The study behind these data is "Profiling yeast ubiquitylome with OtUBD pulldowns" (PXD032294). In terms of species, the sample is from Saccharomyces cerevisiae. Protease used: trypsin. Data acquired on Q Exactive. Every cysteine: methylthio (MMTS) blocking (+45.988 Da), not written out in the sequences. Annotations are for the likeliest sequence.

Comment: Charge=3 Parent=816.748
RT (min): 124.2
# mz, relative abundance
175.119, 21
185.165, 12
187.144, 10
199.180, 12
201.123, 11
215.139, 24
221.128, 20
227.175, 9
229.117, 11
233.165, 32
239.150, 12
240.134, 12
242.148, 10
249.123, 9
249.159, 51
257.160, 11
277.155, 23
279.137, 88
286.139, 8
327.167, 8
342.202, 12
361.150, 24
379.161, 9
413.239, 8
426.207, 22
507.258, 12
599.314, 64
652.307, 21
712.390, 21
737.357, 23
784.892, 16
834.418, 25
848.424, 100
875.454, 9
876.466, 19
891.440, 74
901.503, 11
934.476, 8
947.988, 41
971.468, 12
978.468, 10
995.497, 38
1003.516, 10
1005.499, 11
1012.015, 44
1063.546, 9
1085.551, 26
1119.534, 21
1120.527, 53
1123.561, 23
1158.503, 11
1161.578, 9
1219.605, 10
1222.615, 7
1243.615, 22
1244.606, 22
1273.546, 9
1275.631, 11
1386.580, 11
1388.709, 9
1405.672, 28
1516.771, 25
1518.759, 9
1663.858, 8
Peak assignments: 279.14 y2 +IM[Oxidation]; 426.21 y3 +F; 995.50 y8; 1516.77 y13; 379.16 b3 +YSQ; 507.26 b4 +K; 1243.62 b11; 784.89 b14^2 +PID; 834.42 b15^2 +V; 891.44 b16^2 +N; 947.99 b17^2 +L; 1012.02 b18^2 +Q; 1085.55 b19^2 +F; 215.14 y2-CH4SO; 978.47 y8-NH3; 361.15 b3-H2O; 1003.52 b18-NH3^2
Likeliest peptide: YSQKPQLSSSHPIDVNLQFIM[Oxidation]
Reliability: firm
PTMs: oxidation on M21
Elemental formula: C109H170N28O34S
Calculated monoisotopic mass: 2447.2155 Da
Matched intensity: 37%
Source protein: Metacaspase-1 (MCA1, Q08601)
Protein's organism: Saccharomyces cerevisiae
Order taken from the database: Y1-Q3, P5-S8, S9-H11, P12-I13, I20-M21